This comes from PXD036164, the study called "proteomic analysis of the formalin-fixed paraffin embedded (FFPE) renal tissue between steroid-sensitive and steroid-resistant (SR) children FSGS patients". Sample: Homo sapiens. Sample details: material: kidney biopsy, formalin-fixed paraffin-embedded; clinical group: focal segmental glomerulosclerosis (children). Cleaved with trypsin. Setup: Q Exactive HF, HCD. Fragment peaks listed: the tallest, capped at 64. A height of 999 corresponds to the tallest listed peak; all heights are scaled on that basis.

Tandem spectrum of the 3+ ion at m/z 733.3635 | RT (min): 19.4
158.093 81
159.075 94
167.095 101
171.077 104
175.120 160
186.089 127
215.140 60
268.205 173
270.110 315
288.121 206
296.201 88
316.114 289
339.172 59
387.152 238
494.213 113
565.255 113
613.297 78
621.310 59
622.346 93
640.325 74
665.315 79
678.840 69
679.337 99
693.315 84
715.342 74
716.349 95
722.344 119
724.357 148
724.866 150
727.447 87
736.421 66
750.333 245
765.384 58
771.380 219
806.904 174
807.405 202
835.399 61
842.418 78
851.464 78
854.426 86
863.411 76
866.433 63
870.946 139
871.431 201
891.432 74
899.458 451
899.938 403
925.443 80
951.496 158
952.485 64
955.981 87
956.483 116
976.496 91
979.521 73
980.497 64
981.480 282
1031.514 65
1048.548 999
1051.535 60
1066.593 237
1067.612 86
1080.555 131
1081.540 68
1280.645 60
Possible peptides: {"GTELGGAAGQGGH[+57.0215]PPGYTSLASR": 0.70}
Measured neutral mass: 2197.069 Da
Peak annotations:
158.093 81 y1-NH3
159.075 94 b2
167.095 101 ?
171.077 104 ?
175.120 160 y1
186.089 127 internal-GGA
215.140 60 ?
268.205 173 ?
270.110 315 b3-H2O
288.121 206 b3
296.201 88 ?
316.114 289 ?
339.172 59 ?
387.152 238 ?
494.213 113 ?
565.255 113 ?
613.297 78 y11-NH3++
621.310 59 ?
622.346 93 ?
640.325 74 ?
665.315 79 ?
678.840 69 y13++
679.337 99 y13++ isotope
693.315 84 ?
715.342 74 ?
716.349 95 ?
722.344 119 ?
724.357 148 ?
724.866 150 ?
727.447 87 ?
736.421 66 ?
750.333 245 ?
765.384 58 ?
771.380 219 y15++
806.904 174 y16++
807.405 202 y16++ isotope
835.399 61 ?
842.418 78 y17++
851.464 78 ?
854.426 86 ?
863.411 76 ?
866.433 63 ?
870.946 139 ?
871.431 201 ?
891.432 74 ?
899.458 451 ?
899.938 403 ?
925.443 80 ?
951.496 158 y9
952.485 64 ?
955.981 87 y20++
956.483 116 y20++ isotope
976.496 91 ?
979.521 73 ?
980.497 64 ?
981.480 282 ?
1031.514 65 y10-NH3
1048.548 999 y10
1051.535 60 ?
1066.593 237 ?
1067.612 86 ?
1080.555 131 ?
1081.540 68 ?
1280.645 60 ?